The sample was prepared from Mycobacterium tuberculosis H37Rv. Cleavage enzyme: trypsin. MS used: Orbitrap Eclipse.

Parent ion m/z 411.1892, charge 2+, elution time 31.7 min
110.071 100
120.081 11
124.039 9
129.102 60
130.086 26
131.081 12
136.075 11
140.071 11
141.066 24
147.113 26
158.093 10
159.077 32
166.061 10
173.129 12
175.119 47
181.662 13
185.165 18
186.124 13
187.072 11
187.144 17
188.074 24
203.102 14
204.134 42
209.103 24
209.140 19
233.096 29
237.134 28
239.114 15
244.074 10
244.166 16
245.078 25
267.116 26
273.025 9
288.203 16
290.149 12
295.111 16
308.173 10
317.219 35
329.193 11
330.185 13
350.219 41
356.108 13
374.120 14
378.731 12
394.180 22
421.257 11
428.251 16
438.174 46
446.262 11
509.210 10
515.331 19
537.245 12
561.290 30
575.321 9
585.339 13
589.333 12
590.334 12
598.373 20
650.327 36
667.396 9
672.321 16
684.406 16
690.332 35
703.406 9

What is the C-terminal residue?
That is lysine (K).

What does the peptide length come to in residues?
It contains 7 residues.

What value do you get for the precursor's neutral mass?
820.364 Da; that is (m/z − 1.00728) times 2.

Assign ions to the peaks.
- y1 +K, 147.11
- y2 +G, 204.13
- y3 +L, 317.22
- y4 +E, 446.26
- y5 +D, 561.29
- y6 +E, 690.33
- y1-H2O, 129.10
- y1-NH3, 130.09
- y2-H2O, 186.12
- y4-H2O, 428.25
- y6-H2O, 672.32
- a2, 233.10
- internal EDE-H2O, 356.11
- internal EDE, 374.12

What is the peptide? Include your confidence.
MEDELGK, probability 99%

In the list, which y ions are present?
y1, y2, y3, y4, y5 and y6.

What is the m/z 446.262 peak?
m/z 446.262 is identified as y4, representing the last 4 residues (ELGK), charge 1+.

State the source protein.
Chaperone protein ClpB (clpB, P9WPD1), residues 564 to 570.

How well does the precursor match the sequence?
Calculated m/z 411.1891 implies an error of +0.2 ppm.